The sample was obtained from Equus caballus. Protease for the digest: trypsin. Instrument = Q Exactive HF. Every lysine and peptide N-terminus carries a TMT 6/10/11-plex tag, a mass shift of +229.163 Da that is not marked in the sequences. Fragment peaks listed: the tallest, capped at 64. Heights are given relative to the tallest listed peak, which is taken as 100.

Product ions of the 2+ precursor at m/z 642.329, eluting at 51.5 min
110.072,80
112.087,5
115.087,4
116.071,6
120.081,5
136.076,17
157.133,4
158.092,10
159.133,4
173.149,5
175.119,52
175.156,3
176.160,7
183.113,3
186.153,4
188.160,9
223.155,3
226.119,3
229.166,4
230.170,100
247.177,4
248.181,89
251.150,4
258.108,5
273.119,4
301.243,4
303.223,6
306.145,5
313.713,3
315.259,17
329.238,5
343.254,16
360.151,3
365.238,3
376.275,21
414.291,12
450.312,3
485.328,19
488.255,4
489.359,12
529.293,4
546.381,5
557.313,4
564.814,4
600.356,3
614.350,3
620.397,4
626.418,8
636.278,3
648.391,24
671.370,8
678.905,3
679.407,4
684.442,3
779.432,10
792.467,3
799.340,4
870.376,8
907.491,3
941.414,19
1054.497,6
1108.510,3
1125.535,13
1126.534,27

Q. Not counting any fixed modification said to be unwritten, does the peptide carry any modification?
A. No, nothing to report.

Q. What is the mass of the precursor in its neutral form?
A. 1282.643 Da, where the mass equals 2 times (m/z − 1.00728).

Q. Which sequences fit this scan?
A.
  IAAYMQSDR (99%)

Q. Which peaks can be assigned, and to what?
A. 112.087 immonium R-NH3; 136.076 immonium Y; 158.092 y(1)-NH3; 175.119 y(1); 230.170 cleaved tag; 273.119 y(2)-NH3; 306.145 int(AAY); 315.259 a(1); 343.254 b(1); 360.151 y(3)-NH3; 414.291 b(2); 485.328 b(3); 620.397 a(4); 636.278 y(5); 648.391 b(4); 779.432 b(5); 799.340 y(6); 870.376 y(7); 907.491 b(6); 941.414 y(8)